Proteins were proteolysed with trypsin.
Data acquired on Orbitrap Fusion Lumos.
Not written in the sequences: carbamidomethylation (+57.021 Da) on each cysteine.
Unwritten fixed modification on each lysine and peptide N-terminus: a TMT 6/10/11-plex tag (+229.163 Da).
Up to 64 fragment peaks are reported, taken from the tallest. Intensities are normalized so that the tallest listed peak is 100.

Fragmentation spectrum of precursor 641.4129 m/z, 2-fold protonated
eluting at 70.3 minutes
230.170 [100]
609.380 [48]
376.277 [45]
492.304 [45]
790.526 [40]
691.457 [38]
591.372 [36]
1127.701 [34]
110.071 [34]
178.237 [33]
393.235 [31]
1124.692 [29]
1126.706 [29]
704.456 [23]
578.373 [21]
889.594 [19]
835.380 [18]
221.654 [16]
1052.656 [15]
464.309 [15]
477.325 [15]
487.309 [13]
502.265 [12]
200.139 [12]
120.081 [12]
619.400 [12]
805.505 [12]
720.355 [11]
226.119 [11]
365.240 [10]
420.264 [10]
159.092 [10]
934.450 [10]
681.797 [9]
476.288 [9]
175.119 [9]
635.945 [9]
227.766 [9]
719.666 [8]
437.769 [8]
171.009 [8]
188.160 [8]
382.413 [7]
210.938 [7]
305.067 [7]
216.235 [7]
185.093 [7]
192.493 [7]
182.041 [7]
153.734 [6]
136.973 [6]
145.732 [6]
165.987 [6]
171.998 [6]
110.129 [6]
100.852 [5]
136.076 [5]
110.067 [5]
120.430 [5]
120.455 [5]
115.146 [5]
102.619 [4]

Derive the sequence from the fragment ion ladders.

The precursor, m/z 641.4129 with charge state 2+, has neutral mass 1280.811 Da.

y ladder from the C-terminus, baseline water + proton = 19.018:
y1 376.277: +357.259 = K(+229.16)
y2 477.325: +101.048 = T
y3 578.373: +101.048 = T
y4 691.457: +113.084 = L/I
y5 790.526: +99.069 = V
y6 889.594: +99.068 = V
The last y ion falls 392.22 short of MH+, which corresponds to Y with the terminal +229.16

b ladder, starting at 1.007 for a proton, read from the N-terminus:
b1 393.235: +392.228 = Y with the terminal +229.16
b2 492.304: +99.069 = V
b3 591.372: +99.068 = V
b4 704.456: +113.084 = L/I
b5 805.505: +101.049 = T
Difference between MH+ less water and the last b ion: 458.30 = a gap that could be K(+229.16) + T

The matched peptide is YVVLTTK, calculated mass 1280.811 Da. The ladders do not distinguish L from I.

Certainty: very strong, 99%
What each peak is:
m/z 376.277: y1
m/z 477.325: y2
m/z 578.373: y3
m/z 691.457: y4
m/z 790.526: y5
m/z 889.594: y6
m/z 393.235: b1
m/z 492.304: b2
m/z 591.372: b3
m/z 704.456: b4
m/z 805.505: b5
m/z 365.240: a1
m/z 464.309: a2
m/z 136.076: immonium Y
m/z 230.170: whole tag